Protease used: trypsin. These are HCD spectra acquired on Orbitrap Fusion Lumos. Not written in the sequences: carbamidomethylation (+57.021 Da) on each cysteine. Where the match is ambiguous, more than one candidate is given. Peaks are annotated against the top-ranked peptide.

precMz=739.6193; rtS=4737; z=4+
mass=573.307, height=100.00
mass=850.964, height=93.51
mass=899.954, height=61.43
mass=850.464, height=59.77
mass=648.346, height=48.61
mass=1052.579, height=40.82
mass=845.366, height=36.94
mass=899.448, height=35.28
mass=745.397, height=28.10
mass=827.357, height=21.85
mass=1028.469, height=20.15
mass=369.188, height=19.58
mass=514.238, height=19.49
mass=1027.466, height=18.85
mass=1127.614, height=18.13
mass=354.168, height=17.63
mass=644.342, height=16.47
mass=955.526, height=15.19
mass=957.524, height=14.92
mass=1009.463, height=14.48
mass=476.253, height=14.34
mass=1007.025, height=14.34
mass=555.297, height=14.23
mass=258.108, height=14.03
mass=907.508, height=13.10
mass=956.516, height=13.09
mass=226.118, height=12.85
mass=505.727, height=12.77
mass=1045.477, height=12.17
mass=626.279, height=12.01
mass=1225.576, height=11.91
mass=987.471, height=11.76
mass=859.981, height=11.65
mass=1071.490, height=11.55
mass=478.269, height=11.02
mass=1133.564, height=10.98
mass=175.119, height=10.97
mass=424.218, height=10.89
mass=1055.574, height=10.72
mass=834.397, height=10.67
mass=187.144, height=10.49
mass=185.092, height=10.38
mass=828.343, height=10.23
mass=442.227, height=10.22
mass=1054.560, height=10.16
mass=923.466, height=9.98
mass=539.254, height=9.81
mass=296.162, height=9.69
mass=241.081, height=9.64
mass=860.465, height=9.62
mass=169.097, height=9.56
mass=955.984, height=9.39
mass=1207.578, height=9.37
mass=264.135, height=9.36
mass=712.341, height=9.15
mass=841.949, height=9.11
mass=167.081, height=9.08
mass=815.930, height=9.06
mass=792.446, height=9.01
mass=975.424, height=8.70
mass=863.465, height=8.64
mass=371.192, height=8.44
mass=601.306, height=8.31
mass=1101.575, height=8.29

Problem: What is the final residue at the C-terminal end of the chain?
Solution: The residue is lysine (K).

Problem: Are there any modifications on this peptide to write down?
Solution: Yes. To be listed: phosphorylation on S17.

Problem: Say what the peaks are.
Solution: y4 = 476.25, y5 +P = 573.31, y6 +A = 644.34, y7 +T = 745.40, y9 +PL = 955.53, y9(2+) = 478.27, y10 +P = 1052.58, y16(2+) = 899.45, y17(2+) +L = 955.98, b2 +QE = 258.11, b3 +L = 371.19, b4 +A = 442.23, b8 = 845.37, b10 +VT = 1045.48, y5-H2O = 555.30, y16-H3PO4(2+) = 850.46, y18-H3PO4(2+) = 957.52, b2-NH3 = 241.08, b3-NH3 = 354.17, b4-H2O = 424.22, b6-NH3 = 626.28, b8-H2O = 827.36, b8-NH3 = 828.34, b10-H2O = 1027.47, internal AP = 169.10, internal PPT = 296.16, internal PDR = 369.19, y16-H3PO4(2+) M+1 = 850.96, y16(2+) M+1 = 899.95, b10-H2O M+1 = 1028.47

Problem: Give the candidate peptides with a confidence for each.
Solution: {"QELANSSDVTLPDRPLS[+79.9663]PPLTAPPTMK": "99%"}

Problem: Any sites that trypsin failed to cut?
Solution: Missed sites: 0.

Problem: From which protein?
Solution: Rap1 GTPase-activating protein 2 (Rap1gap2, Q5SVL6), residues 10 to 36.

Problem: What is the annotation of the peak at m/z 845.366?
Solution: m/z 845.366 is assigned as b8, that is, the first 8 residues (QELANSSD), charge 1+.

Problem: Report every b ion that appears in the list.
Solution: b2, b3, b4, b8 and b10.